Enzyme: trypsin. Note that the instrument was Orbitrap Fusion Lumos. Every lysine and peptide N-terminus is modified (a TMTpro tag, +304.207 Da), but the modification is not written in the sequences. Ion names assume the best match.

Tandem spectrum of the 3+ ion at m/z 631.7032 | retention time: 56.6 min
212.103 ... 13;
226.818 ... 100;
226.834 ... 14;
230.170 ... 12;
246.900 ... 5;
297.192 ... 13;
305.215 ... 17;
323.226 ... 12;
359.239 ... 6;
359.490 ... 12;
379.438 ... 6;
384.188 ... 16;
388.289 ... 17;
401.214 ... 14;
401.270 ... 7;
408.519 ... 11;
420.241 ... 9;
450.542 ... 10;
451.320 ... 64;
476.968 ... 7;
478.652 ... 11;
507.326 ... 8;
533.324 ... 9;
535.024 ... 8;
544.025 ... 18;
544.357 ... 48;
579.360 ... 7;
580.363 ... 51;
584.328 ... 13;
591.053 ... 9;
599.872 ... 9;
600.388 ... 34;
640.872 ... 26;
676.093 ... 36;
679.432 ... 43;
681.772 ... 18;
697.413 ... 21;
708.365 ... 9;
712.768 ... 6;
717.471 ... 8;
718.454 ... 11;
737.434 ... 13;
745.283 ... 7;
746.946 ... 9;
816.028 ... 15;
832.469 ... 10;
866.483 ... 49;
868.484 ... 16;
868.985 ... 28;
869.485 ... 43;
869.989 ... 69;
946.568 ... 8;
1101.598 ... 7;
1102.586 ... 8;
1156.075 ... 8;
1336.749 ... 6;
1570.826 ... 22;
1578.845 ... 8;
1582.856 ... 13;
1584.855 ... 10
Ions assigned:
401.214 y3 +PER
737.434 y10(2+)
420.241 b1 +D
584.328 b5(2+)
640.872 b6(2+) +L
697.413 b7(2+) +L
746.946 b8(2+) +V
384.188 y3-NH3
305.215 intact tag
Peptide call: DEKGELLVPER
How sure: high, 90%
Error: +0.7 ppm | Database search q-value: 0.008 | Neutral mass: 1892.088 Da | Order not shown by the fragments: E2-E5, P9-R11